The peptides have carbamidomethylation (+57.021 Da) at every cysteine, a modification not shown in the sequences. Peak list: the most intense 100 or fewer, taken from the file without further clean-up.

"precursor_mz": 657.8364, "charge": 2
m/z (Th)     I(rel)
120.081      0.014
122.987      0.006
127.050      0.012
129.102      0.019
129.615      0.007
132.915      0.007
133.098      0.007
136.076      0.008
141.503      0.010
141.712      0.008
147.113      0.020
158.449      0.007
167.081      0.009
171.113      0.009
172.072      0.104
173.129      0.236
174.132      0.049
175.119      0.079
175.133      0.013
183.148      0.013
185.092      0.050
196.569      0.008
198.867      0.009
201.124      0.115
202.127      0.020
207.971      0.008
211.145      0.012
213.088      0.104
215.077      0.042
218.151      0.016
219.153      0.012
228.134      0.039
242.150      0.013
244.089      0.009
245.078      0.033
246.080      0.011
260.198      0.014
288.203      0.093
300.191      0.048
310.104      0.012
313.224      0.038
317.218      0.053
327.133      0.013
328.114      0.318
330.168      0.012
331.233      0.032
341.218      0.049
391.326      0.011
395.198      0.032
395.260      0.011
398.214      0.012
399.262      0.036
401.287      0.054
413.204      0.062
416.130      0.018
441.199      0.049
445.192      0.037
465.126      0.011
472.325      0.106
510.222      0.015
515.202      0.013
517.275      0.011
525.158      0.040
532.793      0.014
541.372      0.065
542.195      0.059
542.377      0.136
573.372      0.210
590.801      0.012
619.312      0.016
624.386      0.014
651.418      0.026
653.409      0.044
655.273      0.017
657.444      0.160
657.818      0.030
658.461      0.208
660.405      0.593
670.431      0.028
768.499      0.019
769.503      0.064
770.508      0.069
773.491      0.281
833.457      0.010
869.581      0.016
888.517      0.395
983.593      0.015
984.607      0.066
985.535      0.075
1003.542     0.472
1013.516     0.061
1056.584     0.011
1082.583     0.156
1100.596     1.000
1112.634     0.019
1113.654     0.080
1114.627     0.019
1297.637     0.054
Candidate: (carb)-GNPDDLSTAILR, probability 85%
Mods: carbamylation on the N-terminus
Calculated monoisotopic mass: 1313.6575 Da
Precursor error: +0.5 ppm
Neutral mass: 1313.658 Da
Peak annotations: [(173.13, "LS-CO internal"), (174.13, "LS-CO internal isotope"), (175.12, "y1"), (175.13, "LS-CO internal 2nd isotope"), (185.09, "PD-CO internal"), (201.12, "LS internal"), (202.13, "LS internal isotope"), (213.09, "PD internal"), (215.08, "b2"), (288.20, "y2"), (327.13, "NPD internal"), (328.11, "PDD internal"), (399.26, "TAIL internal"), (401.29, "y3"), (441.20, "PDDL internal"), (472.33, "y4"), (525.16, "b5-NH3"), (573.37, "y5"), (655.27, "b6"), (660.41, "y6"), (773.49, "y7"), (888.52, "y8"), (985.54, "y9-H2O"), (1003.54, "y9"), (1082.58, "y10-H2O"), (1100.60, "y10")]

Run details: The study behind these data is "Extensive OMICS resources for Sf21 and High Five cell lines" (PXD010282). Species listed for the study: Spodoptera frugiperda and Trichoplusia ni. Digestion of the proteins employed trypsin. These are deconvoluted peaks, so an ion of higher charge, the precursor included, can appear at its 1+ m/z.